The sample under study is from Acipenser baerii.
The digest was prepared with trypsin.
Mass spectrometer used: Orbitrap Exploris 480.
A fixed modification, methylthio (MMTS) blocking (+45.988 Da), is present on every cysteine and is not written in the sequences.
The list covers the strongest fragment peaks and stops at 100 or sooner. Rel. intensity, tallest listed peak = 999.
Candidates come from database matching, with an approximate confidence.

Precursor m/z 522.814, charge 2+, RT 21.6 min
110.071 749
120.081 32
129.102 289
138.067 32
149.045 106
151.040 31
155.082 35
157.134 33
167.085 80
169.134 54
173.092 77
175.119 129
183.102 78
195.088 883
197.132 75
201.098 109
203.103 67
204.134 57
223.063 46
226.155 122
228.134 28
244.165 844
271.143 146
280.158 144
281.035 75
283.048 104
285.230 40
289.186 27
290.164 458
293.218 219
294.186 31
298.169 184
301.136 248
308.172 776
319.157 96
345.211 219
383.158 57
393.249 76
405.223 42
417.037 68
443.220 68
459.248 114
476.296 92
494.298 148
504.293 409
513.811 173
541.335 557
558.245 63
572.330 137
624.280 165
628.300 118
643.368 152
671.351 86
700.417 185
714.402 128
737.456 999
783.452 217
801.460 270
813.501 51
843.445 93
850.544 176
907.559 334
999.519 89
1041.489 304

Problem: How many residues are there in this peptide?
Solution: 10 residues in total.

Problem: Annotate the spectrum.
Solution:
  244.17 y2
  345.21 y3
  541.34 y5
  737.46 y7
  850.54 y8
  907.56 y9
  195.09 b2
  308.17 b3
  405.22 b4
  504.29 b5
  700.42 b7
  801.46 b8
  129.10 y1-H2O
  226.16 y2-H2O
  290.16 b3-H2O
  783.45 b8-H2O
  476.30 a5
  513.81 precursor-H2O++
  393.25 PVPV internal
  494.30 PVPVT internal
  110.07 imm. H

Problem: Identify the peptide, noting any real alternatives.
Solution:
1. HGIPVPVTPK | 99%
Apparently also in the isolation window: EAEAAIFHR (2+, m/z 522.27): y1 175.12, y3 459.25, y4 572.33, y5 643.37, y6 714.40, y7 843.45